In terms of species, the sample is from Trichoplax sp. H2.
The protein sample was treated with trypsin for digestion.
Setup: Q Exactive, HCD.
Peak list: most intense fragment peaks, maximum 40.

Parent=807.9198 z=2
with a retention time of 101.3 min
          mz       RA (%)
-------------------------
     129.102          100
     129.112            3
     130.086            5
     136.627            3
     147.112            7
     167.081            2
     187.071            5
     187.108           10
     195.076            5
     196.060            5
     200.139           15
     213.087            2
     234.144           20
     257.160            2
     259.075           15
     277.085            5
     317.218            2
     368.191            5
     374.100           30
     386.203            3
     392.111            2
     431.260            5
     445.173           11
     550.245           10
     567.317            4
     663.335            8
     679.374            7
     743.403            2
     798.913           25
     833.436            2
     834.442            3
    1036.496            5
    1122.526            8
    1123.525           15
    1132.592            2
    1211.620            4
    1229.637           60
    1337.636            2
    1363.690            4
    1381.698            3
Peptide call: EGAKPGGELILGGSDSK
Probability: 99%
Mods: none | Chemical formula: C68H115N19O26 | Theoretical neutral mass: 1613.8261 Da | Precursor error: -0.6 ppm | Matched intensity: 65% | Backbone bonds with an ion: 9 of 16 | Source protein: Peptidase A1 domain-containing protein (TRIADDRAFT_36909, B3RJC6) | Neutral mass: 1613.825 Da | Stretches of unproven order: G6-I10, G12-D15
Annotation: 129.10 = y_1-H2O, 130.09 = y_1-NH3, 147.11 = y_1, 187.07 = b_2, 234.14 = y_2, 257.16 = int GAK, 368.19 = b_4-H2O, 386.20 = b_4, 550.25 = y_6, 567.32 = int PGGELI, 663.34 = y_7, 679.37 = y_14++, 743.40 = y_16++, 798.91 = precursor-H2O++, 1132.59 = y_12, 1211.62 = y_13-H2O, 1229.64 = y_13, 1363.69 = b_15-H2O, 1381.70 = b_15